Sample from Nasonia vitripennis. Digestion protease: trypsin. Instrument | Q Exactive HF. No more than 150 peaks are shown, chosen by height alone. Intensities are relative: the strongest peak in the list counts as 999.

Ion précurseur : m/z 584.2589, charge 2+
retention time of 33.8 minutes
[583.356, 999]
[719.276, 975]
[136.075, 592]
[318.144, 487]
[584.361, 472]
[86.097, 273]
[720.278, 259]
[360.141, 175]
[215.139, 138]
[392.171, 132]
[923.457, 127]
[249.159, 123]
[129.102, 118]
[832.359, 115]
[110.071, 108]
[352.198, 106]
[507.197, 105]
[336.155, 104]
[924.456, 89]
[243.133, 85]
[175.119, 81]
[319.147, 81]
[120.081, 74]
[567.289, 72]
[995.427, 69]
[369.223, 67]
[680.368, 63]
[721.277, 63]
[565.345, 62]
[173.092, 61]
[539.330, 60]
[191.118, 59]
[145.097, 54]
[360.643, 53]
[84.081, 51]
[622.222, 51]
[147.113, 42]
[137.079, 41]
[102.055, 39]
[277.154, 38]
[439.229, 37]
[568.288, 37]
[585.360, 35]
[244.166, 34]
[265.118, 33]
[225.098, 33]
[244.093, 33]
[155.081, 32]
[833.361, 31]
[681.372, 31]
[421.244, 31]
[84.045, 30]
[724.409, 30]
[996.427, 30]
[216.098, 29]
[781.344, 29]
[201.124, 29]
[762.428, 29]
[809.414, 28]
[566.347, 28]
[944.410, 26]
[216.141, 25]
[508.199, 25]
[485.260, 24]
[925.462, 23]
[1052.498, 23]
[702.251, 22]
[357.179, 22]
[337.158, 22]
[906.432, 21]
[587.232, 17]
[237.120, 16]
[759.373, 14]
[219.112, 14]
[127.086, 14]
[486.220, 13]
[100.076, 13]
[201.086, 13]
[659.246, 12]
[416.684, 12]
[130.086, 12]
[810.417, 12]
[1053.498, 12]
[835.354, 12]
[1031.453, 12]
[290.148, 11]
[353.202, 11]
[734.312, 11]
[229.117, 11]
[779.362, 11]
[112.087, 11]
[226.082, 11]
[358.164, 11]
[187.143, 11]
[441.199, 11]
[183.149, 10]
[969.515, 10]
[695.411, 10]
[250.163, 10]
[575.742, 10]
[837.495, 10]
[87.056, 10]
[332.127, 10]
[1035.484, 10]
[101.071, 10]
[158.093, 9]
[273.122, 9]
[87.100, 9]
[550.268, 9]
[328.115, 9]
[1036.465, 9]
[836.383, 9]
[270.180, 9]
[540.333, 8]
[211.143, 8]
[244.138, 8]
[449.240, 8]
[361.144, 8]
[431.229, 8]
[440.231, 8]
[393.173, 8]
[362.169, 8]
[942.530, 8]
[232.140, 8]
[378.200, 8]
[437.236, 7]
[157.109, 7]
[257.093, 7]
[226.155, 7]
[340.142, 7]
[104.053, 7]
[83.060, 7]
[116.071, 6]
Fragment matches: imm. L/I 86.097 | imm. L/I isotope 87.100 | imm. R-NH3 112.087 | imm. Y 136.075 | imm. Y isotope 137.079 | a2 145.097 | b2-H2O 155.081 | y1-H2O 157.109 | y1-NH3 158.093 | b2 173.092 | y1 175.119 | internal LP-CO 183.149 | internal LP 211.143 | y2 232.140 | internal YL-CO 249.159 | internal YL-CO isotope 250.163 | internal TY 265.118 | internal YL 277.154 | b3-H2O 318.144 | b3-H2O isotope 319.147 | internal PDD 328.115 | b3 336.155 | b3 isotope 337.158 | y6++ 360.141 | y6++ isotope 360.643 | y6++ 2nd isotope 361.144 | internal TYL 378.200 | y3 392.171 | y3 isotope 393.173 | y7++ 416.684 | a4 421.244 | b4-H2O 431.229 | internal LPDD 441.199 | b4 449.240 | y4 507.197 | y4 isotope 508.199 | precursor-NH3++ 575.742 | y5 622.222 | y6-NH3 702.251 | y6 719.276 | y6 isotope 720.278 | y6 2nd isotope 721.277 | y7 832.359 | y7 isotope 833.361 | y8 995.427 | y8 isotope 996.427
Sequence: ATYLPDDC(+57.02)GR, 0.99
Modified residues: carbamidomethylation on C8 | Formula: C48H74N14O18S | Intensity explained: 52% | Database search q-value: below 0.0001 | Precursor neutral mass: 1166.503 Da